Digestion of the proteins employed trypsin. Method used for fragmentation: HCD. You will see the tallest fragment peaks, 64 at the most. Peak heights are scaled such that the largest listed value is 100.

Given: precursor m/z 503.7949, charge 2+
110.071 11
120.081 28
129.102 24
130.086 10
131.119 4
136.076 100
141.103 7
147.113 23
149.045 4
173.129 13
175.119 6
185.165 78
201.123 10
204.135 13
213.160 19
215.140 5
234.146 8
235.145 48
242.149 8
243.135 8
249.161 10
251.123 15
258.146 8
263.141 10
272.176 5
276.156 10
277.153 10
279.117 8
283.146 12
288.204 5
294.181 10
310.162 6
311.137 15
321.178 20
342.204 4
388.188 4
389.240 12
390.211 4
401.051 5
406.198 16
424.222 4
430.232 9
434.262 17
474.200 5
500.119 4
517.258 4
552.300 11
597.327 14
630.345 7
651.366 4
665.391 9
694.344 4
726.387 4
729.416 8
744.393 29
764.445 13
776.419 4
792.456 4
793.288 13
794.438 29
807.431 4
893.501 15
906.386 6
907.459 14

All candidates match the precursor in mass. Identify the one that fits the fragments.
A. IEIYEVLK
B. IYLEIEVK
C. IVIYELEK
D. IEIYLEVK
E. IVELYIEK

Answer E: IVELYIEK.

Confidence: 0.99
Labelled peaks:
ion	m/z
immonium Y	136.076
a2	185.165
y6	794.438
y1-H2O	129.102
y1	147.113
b2	213.160
int. ELY	406.198
y7	893.501
y3	389.240
y4	552.300
y2	276.156
y1-NH3	130.086
y5	665.391
y2-H2O	258.146
int. ELY-H2O	388.188
b3	342.204
y6-H2O	776.419
Probable second peptide in the scan: VYFYLSSK, charge 2, m/z 503.77; its peaks: y2 234.146, b2 263.141, y3 321.178, y4 434.262, y5 597.327, y6 744.393, y7 907.459